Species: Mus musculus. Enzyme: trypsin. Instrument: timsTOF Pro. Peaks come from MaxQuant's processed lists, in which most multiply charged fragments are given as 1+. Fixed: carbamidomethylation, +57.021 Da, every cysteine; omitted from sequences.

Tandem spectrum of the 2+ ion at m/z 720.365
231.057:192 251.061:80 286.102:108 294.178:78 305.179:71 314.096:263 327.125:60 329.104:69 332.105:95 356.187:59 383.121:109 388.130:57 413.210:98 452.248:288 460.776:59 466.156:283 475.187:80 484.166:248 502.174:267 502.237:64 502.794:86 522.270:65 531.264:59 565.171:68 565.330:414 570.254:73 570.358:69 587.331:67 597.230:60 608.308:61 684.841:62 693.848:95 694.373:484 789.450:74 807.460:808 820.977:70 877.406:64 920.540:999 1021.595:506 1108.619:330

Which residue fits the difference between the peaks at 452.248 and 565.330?
The match is leucine or isoleucine (L/I): gap 113.082, residue mass 113.084.

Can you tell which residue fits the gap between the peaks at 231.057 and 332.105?
The interval measures 101.048 and matches threonine (T), residue mass 101.048.

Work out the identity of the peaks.
mz,ion
920.540,y8
807.460,y7
1021.595,y9
694.373,y6
565.330,y5
1108.619,y10
452.248,y4
502.174,b5-18
314.096,b3-18
231.057,b2
332.105,b3
502.794,y9-17^2
789.450,y7-18
305.179,y3
460.776,y8^2

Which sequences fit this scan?
1. DDTSTILELFSAK [99%]